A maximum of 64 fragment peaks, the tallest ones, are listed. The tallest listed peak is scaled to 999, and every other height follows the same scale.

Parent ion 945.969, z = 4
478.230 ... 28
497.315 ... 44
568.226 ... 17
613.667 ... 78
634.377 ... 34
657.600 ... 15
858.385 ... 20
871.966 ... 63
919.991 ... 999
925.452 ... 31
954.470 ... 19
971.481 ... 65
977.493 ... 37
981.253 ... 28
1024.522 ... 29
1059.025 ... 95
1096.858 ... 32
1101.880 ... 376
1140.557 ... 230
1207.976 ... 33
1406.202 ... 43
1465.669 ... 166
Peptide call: YSVQPPGEIPYNGVYYDPPEEDKYAFKHPRPK (0.90)
Monoisotopic mass: 3779.8260 Da; Share of listed intensity explained: 82%; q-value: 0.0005
Peak labels: 497.32 y4; 634.38 y5; 919.99 y15 2+; 613.67 y15 3+; 977.49 y16 2+; 1059.03 y17 2+; 1140.56 y18 2+; 1101.88 y28 3+; 478.23 b4; 858.39 b8; 971.48 b9; 954.47 b9-NH3; 568.23 internal-PPEED

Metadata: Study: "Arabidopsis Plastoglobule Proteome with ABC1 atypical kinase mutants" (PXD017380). Sample: Arabidopsis thaliana. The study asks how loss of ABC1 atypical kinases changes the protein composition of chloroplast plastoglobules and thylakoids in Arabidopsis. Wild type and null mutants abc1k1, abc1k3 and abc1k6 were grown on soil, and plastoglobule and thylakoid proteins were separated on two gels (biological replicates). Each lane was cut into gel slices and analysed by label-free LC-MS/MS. Sample conditions: strain: Col-0; time: 2.5 weeks growth; medium: soil, 16 hour photoperiod. Protease used: trypsin. The spectra were recorded on Q Exactive.